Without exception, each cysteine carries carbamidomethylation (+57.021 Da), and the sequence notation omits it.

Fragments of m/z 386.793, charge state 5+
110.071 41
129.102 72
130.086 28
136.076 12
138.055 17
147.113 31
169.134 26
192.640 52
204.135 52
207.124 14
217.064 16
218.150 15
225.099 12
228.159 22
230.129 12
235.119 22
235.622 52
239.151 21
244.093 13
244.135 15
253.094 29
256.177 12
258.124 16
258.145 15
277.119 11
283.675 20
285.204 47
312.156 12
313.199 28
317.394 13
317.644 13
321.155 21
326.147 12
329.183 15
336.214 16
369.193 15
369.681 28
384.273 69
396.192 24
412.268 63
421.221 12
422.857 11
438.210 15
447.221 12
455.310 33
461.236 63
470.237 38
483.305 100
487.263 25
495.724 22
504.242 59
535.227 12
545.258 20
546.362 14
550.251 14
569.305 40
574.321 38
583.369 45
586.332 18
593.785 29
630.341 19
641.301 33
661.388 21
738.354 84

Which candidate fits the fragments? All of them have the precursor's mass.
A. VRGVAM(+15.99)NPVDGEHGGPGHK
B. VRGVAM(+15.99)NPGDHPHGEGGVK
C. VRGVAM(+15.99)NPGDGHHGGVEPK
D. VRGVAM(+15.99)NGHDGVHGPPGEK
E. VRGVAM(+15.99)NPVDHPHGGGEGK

Which one? E, VRGVAM(+15.99)NPVDHPHGGGEGK. Series b and y, matched ions: 12 for A, 10 for B, 11 for C, 8 for D and 19 for E.

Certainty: 0.99
Ion assignments: 110.071 (Imm-H), 129.102 (y1-H2O), 130.086 (y1-NH3), 147.113 (y1), 204.135 (y2), 207.124 (int(HP-CO)), 225.099 (int(DH-CO)), 235.119 (int(HP)), 239.151 (b2-NH3), 244.093 (int(GGE)), 253.094 (int(DH)), 256.177 (b2), 285.204 (a3), 312.156 (int(PVD)), 313.199 (b3), 321.155 (y7(2+)), 369.681 (y8(2+)), 384.273 (a4), 396.192 (y12(3+)), 412.268 (b4), 421.221 (b8(2+)), 438.210 (y9(2+)), 447.221 (y5), 455.310 (a5), 483.305 (b5), 495.724 (y10(2+)), 504.242 (y6), 535.227 (int(PHGGGE)), 545.258 (y11(2+)), 593.785 (y12(2+)), 630.341 (b6), 641.301 (y7), 738.354 (y8)